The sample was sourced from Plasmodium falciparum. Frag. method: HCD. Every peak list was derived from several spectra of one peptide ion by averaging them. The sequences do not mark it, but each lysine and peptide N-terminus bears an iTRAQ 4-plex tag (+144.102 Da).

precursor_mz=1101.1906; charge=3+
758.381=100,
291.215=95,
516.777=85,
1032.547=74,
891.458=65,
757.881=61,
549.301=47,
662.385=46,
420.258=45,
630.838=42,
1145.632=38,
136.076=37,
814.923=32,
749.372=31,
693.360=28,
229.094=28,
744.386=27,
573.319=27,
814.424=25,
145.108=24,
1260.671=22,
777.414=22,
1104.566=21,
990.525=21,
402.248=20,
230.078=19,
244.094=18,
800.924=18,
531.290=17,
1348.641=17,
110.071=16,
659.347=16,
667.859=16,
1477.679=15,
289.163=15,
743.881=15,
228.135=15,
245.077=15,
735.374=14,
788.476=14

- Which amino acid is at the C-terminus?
  Lysine [K].

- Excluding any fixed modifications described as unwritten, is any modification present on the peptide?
  Yes. Modification(s): phosphorylation on S10.

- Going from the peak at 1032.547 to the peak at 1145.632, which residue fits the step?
  It works out to 113.085, which fits leucine or isoleucine (L/I) (residue mass 113.084).

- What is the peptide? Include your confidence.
  * IKEEEDINGS[Phospho]EIVEDENVNDIEEK (prob. 99%)

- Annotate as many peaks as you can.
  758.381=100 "b11-H3PO4++ isotope",
291.215=95 "y1+",
516.777=85 "b6++",
1032.547=74 "b6+",
891.458=65 "y6+",
757.881=61 "b11-H3PO4++",
549.301=47 "y3+",
662.385=46 "y4+",
420.258=45 "y2+",
630.838=42 "none",
1145.632=38 "b7+",
136.076=37 "none",
814.923=32 "b12-H3PO4++ isotope",
749.372=31 "none",
693.360=28 "b10-H3PO4++",
229.094=28 "none",
744.386=27 "none",
573.319=27 "b7++",
814.424=25 "b12-H3PO4++",
145.108=24 "tag ion",
1260.671=22 "none",
777.414=22 "y5+",
1104.566=21 "y8+",
990.525=21 "y7+",
402.248=20 "y2-H2O+",
230.078=19 "int. ND",
244.094=18 "int. EN",
800.924=18 "none",
531.290=17 "y3-H2O+",
1348.641=17 "y10+",
110.071=16 "none",
659.347=16 "none",
667.859=16 "none",
1477.679=15 "y11+",
289.163=15 "none",
743.881=15 "none",
228.135=15 "int. IN",
245.077=15 "int. ED",
735.374=14 "none",
788.476=14 "b4+"